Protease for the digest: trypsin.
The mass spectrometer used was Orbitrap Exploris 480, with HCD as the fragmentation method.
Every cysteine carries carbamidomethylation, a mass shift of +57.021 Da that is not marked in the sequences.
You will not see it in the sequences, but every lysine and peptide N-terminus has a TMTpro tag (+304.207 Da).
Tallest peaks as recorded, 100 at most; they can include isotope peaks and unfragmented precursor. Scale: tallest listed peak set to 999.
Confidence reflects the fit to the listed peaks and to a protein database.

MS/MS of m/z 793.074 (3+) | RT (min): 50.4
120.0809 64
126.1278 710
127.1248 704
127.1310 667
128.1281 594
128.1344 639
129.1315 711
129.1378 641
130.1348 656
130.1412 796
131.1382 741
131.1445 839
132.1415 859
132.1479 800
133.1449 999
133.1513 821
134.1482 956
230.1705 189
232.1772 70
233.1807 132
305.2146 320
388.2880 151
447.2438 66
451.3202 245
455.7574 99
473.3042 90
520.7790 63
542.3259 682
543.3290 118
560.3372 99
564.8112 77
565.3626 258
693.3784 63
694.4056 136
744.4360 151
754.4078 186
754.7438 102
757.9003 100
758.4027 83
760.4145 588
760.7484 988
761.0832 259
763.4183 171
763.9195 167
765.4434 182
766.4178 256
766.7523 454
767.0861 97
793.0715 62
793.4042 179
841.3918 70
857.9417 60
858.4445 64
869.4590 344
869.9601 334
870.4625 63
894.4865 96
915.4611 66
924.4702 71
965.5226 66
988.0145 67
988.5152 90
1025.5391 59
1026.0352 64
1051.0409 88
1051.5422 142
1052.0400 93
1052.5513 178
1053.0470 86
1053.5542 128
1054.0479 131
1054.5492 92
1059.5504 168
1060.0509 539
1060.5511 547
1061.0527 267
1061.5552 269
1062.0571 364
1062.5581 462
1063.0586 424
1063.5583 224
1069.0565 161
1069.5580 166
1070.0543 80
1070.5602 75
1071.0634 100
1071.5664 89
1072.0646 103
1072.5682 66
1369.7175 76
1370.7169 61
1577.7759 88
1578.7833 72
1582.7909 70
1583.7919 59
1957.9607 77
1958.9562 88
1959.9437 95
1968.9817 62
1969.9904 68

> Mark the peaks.
reporter ion: 133.1449
parent-H3PO4 3+ isotope: 760.7484
reporter ion: 134.1482
reporter ion: 132.1415
reporter ion: 131.1445
reporter ion: 133.1513
reporter ion: 132.1479
reporter ion: 130.1412
reporter ion: 131.1382
reporter ion: 129.1315
reporter ion: 126.1278
reporter ion: 127.1248
b3-H3PO4: 542.3259
reporter ion: 127.1310
reporter ion: 130.1348
reporter ion: 129.1378
reporter ion: 128.1344
reporter ion: 128.1281
parent-H3PO4 3+: 760.4145
y13 2+: 869.4590
y13 2+ isotope: 869.9601
cleaved tag: 305.2146
parent-H3PO4 3+ 2nd isotope: 761.0832
y2: 565.3626
y1: 451.3202
b5-H3PO4: 754.4078
y4: 765.4434
y7: 1052.5513
y11 2+: 763.4183
y11 2+ isotope: 763.9195
y3: 694.4056
y7 isotope: 1053.5542
b3-H3PO4 isotope: 543.3290
b12-H3PO4 2+: 757.9003
b6-H3PO4 2+: 455.7574
y5: 894.4865
y7 2nd isotope: 1054.5492
b2: 473.3042
b12-H3PO4 2+ isotope: 758.4027
b8-H3PO4 2+: 564.8112
y10: 1369.7175
y6: 965.5226
F immonium: 120.0809
b14-H3PO4 2+ isotope: 858.4445
b11-H3PO4 2+: 693.3784
y13 2+ 2nd isotope: 870.4625
parent 3+: 793.0715
y10 isotope: 1370.7169
b14-H3PO4 2+: 857.9417

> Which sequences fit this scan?
PAS[+79.9663]PDRFAVSAEAENK (confidence 99%)